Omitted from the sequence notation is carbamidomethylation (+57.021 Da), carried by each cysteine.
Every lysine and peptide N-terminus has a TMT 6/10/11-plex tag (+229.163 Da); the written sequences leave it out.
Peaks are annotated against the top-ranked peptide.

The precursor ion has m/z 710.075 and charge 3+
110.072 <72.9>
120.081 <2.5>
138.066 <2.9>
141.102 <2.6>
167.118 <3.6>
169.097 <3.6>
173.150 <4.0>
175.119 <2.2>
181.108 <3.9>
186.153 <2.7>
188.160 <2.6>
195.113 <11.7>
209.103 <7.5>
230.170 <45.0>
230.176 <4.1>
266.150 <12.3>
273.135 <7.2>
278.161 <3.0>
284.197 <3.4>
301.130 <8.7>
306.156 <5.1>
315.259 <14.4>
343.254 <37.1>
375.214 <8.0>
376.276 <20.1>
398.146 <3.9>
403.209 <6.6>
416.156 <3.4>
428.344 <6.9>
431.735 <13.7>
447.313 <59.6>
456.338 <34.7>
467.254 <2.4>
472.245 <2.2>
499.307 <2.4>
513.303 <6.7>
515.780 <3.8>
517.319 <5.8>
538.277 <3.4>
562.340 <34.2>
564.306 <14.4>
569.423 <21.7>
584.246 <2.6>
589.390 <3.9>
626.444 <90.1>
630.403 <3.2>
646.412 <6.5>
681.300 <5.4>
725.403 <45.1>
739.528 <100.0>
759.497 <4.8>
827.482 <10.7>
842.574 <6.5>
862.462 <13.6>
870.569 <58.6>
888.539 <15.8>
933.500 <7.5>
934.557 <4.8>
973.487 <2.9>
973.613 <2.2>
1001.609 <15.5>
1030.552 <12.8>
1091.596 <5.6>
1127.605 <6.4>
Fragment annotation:
- 376.28: y1
- 447.31: y2
- 562.34: y3
- 725.40: y4
- 862.46: y5
- 431.74: y5^2
- 933.50: y6
- 467.25: y6^2
- 1030.55: y7
- 515.78: y7^2
- 1127.61: y8
- 564.31: y8^2
- 343.25: b1
- 456.34: b2
- 569.42: b3
- 626.44: b4
- 739.53: b5
- 870.57: b6
- 1001.61: b7
- 315.26: a1
- 428.34: a2
- 842.57: a6
- 973.61: a7
- 141.10: int PA-28
- 167.12: int PP-28
- 169.10: int PA
- 181.11: int AH-28
- 195.11: int PP
- 209.10: int AH
- 266.15: int PPA
- 273.14: int HY-28
- 284.20: int ILG
- 301.13: int HY
- 306.16: int PAH
- 403.21: int PPAH
- 416.16: int HYD
- 584.25: int PAHYD
- 681.30: int PPAHYD
- 110.07: immonium H
- 230.17: tag ion
Peptide call: LILGLMMPPAHYDAK, 99%
Chemical formula: C93[13C]8H164N20[15N]2O23S2 | Explained intensity: 88% | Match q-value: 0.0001 | Taxon: Homo sapiens | Observed mass: 2127.203 Da

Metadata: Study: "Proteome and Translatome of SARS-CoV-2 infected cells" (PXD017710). The sample was prepared from Homo sapiens. The sample was digested using trypsin. Recorded with HCD fragmentation (instrument: Q Exactive HF).